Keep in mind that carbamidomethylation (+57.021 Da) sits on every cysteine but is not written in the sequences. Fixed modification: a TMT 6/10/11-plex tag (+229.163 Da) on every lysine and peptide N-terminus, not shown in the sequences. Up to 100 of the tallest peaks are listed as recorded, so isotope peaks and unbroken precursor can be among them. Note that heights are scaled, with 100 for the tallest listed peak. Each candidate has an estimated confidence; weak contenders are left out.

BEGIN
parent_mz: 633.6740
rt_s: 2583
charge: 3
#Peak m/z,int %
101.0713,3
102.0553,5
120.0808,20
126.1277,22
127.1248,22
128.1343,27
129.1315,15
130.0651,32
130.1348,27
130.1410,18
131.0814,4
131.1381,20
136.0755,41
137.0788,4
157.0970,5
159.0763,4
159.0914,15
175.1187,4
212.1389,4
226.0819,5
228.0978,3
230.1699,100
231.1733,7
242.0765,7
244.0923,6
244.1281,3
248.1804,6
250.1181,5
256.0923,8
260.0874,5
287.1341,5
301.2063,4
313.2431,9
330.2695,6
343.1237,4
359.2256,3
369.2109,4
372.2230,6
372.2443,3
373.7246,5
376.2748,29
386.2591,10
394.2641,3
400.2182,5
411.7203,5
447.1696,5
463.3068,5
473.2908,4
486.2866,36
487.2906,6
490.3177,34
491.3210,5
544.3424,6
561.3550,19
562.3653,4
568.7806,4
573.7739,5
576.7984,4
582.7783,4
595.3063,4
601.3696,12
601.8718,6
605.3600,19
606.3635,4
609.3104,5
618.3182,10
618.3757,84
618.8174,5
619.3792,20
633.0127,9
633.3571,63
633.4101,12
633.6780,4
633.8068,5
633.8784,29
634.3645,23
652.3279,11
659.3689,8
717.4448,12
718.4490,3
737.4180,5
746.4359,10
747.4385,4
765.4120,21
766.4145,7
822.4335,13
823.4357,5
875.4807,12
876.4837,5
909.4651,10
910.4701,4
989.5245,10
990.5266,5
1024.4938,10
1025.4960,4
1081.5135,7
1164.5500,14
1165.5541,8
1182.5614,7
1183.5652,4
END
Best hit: FW[Dioxidation]GLGSDGTVGANK (0.90)
Precursor mass error: +3.3 ppm; Bonds covered: 12 of 13; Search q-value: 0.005; From protein: Pyruvate:ferredoxin oxidoreductase (nifJ, A0ABX6NC80); Residues: 420-433; Species: Oceanidesulfovibrio marinus
What each peak is: 230.1699 = intact tag | 618.3757 = y4 | 490.3177 = y2 | 376.2748 = y1 | 130.1348 = reporter | 128.1343 = reporter | 127.1248 = reporter | 126.1277 = reporter | 765.4120 = b4 | 131.1381 = reporter | 120.0808 = immonium F | 619.3792 = y4 isotope | 561.3550 = y3 | 130.1410 = reporter | 129.1315 = reporter | 159.0914 = immonium W | 1164.5500 = b9-H2O | 822.4335 = b5 | 717.4448 = y5 | 652.3279 = b3 | 1024.4938 = b7 | 909.4651 = b6 | 1165.5541 = b9-H2O isotope | 231.1733 = intact tag isotope | 1182.5614 = b9 | 766.4145 = b4 isotope | 1081.5135 = b8 | 242.0765 = int GSD-H2O | 260.0874 = int GSD | 491.3210 = y2 isotope | 823.4357 = b5 isotope | 737.4180 = a4 | 1183.5652 = b9 isotope | 910.4701 = b6 isotope | 1025.4960 = b7 isotope | 473.2908 = y2-NH3 | 595.3063 = b2 | 359.2256 = y5²⁺ | 718.4490 = y5 isotope

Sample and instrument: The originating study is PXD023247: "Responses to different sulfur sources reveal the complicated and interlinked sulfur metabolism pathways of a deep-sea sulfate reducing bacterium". organism=Oceanidesulfovibrio marinus. Sample details: run type: fraction series; strain: CS1; material: cells. Proteolysis: trypsin. Instrument used: Q Exactive Plus. Fragmentation used: HCD.